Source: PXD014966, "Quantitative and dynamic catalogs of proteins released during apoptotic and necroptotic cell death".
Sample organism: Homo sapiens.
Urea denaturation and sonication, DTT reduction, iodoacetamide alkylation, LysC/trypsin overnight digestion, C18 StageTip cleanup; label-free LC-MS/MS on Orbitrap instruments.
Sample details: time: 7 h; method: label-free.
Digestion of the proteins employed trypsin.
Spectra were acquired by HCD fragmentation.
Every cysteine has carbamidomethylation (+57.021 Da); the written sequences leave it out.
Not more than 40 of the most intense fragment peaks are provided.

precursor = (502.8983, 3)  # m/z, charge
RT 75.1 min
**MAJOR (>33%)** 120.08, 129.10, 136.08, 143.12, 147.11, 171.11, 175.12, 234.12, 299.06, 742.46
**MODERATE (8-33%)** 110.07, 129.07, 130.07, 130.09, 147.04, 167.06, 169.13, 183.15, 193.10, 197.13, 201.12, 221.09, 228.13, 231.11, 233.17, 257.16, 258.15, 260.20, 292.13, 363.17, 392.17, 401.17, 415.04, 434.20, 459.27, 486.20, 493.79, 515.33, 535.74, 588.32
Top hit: GIGFGDIFKEGSVK with an iron(III) ion in place of three protons (+52.911 Da); the site is not settled (confidence 30%)
Measured neutral mass: 1505.673 Da
Peaks accounted for: 120.08: Imm-F; 129.10: y1-18; 130.09: y1-17; 143.12: a2; 147.11: y1; 171.11: b2; 228.13: b3; 486.20: b9-17^2